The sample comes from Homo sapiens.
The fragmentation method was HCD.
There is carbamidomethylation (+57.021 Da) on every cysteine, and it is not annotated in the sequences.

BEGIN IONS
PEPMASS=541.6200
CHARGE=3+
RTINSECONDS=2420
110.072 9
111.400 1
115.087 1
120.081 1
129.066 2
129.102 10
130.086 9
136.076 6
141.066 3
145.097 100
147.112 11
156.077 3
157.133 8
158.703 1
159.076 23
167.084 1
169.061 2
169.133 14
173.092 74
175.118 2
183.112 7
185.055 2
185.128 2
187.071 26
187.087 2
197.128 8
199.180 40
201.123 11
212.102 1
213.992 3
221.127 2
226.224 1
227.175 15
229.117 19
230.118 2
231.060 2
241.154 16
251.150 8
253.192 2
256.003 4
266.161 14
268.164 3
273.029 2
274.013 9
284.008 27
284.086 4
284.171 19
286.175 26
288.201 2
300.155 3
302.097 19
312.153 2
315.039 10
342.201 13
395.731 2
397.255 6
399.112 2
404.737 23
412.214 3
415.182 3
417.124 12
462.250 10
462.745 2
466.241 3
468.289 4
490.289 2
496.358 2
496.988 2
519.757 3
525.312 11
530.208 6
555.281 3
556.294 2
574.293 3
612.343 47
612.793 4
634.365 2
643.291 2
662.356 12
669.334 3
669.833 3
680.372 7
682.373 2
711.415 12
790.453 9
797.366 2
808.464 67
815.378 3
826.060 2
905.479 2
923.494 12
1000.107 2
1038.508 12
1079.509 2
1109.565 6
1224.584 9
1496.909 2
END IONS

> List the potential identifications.
* TALLDADDPVSQLHK - very likely

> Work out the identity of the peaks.
147.112 -> y1 | 284.171 -> y2 | 397.255 -> y3 | 525.312 -> y4 | 612.343 -> y5 | 711.415 -> y6 | 808.464 -> y7 | 404.737 -> y7(2+) | 923.494 -> y8 | 462.250 -> y8(2+) | 1038.508 -> y9 | 519.757 -> y9(2+) | 1109.565 -> y10 | 555.281 -> y10(2+) | 1224.584 -> y11 | 612.793 -> y11(2+) | 669.334 -> y12(2+) | 173.092 -> b2 | 286.175 -> b3 | 815.378 -> b8 | 129.102 -> y1-18 | 130.086 -> y1-17 | 266.161 -> y2-18 | 790.453 -> y7-18 | 395.731 -> y7-18(2+) | 905.479 -> y8-18 | 268.164 -> b3-18 | 797.366 -> b8-18 | 145.097 -> a2 | 157.133 -> int(AL-28) | 159.076 -> int(DA-28) | 169.133 -> int(PV-28) | 185.128 -> int(AL) | 187.071 -> int(DA) | 197.128 -> int(PV) | 199.180 -> int(LL-28) | 201.123 -> int(LD-28) | 227.175 -> int(LL) | 229.117 -> int(LD) | 231.060 -> int(DD) | 251.150 -> int(LH) | 300.155 -> int(LDA) | 302.097 -> int(DAD) | 312.153 -> int(DPV) | 342.201 -> int(LLD) | 415.182 -> int(LDAD) | 417.124 -> int(DADD) | 466.241 -> int(SQLH) | 662.356 -> int(PVSQLH) | 110.072 -> H immonium | 669.833 -> y12(2+) iso1

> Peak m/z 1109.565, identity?
Identity of m/z 1109.565: y10 - the last 10 residues (ADDPVSQLHK), charge 1+.

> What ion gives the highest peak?
Identity of m/z 145.097: a2 - the first 2 residues (TA), charge 1+, minus CO.

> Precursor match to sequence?
Using the theoretical m/z of 541.6177, one obtains an error of +4.3 ppm.